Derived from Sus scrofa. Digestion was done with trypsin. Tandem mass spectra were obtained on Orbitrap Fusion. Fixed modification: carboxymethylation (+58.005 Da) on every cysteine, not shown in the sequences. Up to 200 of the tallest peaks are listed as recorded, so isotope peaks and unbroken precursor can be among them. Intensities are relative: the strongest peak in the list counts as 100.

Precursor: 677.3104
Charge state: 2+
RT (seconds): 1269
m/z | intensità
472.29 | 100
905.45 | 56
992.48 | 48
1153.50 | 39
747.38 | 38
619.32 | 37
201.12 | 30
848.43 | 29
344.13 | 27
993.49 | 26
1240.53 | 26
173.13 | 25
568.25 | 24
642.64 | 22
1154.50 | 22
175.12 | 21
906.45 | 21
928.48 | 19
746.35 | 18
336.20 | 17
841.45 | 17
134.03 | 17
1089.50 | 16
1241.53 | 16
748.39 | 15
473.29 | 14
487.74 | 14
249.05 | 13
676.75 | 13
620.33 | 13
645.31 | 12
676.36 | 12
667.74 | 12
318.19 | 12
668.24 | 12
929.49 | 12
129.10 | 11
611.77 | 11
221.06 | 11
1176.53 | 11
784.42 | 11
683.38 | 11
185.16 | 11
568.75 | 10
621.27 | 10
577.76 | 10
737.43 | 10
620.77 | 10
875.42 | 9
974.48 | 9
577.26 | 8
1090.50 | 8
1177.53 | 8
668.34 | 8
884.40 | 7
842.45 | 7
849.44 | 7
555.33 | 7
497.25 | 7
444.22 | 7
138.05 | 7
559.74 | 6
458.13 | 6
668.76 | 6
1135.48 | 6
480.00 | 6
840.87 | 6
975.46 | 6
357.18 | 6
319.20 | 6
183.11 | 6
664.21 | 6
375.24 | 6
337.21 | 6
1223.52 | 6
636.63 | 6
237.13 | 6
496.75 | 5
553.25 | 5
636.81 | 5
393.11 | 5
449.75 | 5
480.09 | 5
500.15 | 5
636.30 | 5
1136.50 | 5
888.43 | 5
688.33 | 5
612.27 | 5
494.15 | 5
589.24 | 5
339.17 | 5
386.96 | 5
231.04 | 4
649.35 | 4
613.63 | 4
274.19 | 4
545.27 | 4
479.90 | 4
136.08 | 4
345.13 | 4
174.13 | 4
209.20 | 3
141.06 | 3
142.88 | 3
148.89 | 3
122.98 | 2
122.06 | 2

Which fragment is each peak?
a2 = 173.13 | a2 M+1 = 174.13 | y1 = 175.12 | b2-H2O = 183.11 | b2 = 201.12 | int. SC-CO = 221.06 | int. SC-H2O = 231.04 | int. SC = 249.05 | y2 = 274.19 | b3-H2O = 344.13 | b3-H2O M+1 = 345.13 | y3 = 375.24 | int. SCSG = 393.11 | y8-H2O^2+ = 444.22 | y4 = 472.29 | y4 M+1 = 473.29 | y9-H2O^2+ = 487.74 | y9^2+ = 496.75 | y5-CH4SO = 555.33 | y10-H2O^2+ = 568.25 | y10-H2O^2+ M+1 = 568.75 | y10^2+ = 577.26 | y10^2+ M+1 = 577.76 | y11-H2O^2+ = 611.77 | y11-H2O^2+ M+1 = 612.27 | y5 = 619.32 | y5 M+1 = 620.33 | y11^2+ = 620.77 | y11^2+ M+1 = 621.27 | prec-CH4SO^2+ = 645.31 | y6-CH4SO = 683.38 | y6 = 747.38 | y6 M+1 = 748.39 | y7 = 848.43 | y7 M+1 = 849.44 | y8-NH3 = 888.43 | y8 = 905.45 | y8 M+1 = 906.45 | y9-CH4SO = 928.48 | y9-CH4SO M+1 = 929.49 | y9-H2O = 974.48 | y9-NH3 = 975.46 | y9 = 992.48 | y9 M+1 = 993.49 | y10-CH4SO = 1089.50 | y10-CH4SO M+1 = 1090.50 | y10 = 1153.50 | y10 M+1 = 1154.50 | y11-CH4SO = 1176.53 | y11-CH4SO M+1 = 1177.53 | y11-NH3 = 1223.52 | y11 = 1240.53 | y11 M+1 = 1241.53

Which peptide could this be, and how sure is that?
ISCSGTQM[Oxidation]PTVR
Reliability: 0.99

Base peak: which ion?
m/z 472.29 is y4: the last 4 residues (PTVR), charge 1+.

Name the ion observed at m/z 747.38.
Peak m/z 747.38 -> y6: the last 6 residues (QMPTVR), charge 1+.

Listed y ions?
y1, y2, y3, y4, y5, y6, y7, y8, y9, y10 and y11.

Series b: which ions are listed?
b2.